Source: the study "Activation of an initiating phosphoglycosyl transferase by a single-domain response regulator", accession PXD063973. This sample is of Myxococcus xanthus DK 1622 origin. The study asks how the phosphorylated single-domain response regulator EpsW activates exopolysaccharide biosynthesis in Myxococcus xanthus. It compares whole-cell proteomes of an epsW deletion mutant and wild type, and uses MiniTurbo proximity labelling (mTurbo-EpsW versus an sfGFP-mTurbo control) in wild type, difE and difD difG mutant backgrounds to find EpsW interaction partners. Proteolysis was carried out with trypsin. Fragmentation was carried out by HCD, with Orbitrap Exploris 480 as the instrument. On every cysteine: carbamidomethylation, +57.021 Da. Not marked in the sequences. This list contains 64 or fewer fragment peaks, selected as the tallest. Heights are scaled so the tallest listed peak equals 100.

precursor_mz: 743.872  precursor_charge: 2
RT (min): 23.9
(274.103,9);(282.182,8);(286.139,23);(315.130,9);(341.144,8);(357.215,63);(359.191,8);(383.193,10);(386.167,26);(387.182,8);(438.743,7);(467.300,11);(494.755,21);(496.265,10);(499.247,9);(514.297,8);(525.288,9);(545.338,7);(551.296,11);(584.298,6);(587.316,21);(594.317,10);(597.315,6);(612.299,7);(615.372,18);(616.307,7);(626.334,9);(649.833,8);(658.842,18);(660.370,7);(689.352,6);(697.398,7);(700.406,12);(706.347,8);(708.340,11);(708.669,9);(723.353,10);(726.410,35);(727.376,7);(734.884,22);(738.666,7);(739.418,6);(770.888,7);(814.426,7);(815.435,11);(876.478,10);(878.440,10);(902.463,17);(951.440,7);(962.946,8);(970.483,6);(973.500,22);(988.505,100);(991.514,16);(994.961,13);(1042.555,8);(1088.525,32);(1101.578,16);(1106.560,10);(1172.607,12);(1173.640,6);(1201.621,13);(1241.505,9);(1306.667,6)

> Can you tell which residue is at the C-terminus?
Arginine (R)

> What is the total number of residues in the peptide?
Residues: 14.

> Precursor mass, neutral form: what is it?
1485.729 Da [(m/z − 1.00728) × 2].

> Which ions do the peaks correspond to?
587.316 [y5], 700.406 [y6], 815.435 [y7], 902.463 [y8], 973.500 [y9], 1088.525 [y10], 1201.621 [y11], 286.139 [b3], 706.347 [y13-H2O(2+)], 734.884 [prec-H2O(2+)]

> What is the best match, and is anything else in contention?
1. GEVLDASDLPESVR 99%
Looks chimeric with: DKSDDMYASIDLAM[Oxidation]DKIER, 3+, precursor 744.68. Ions: 660.370 [y5], 878.440 [y7], 1106.560 [y9], 1241.505 [b11], 1306.667 [y11]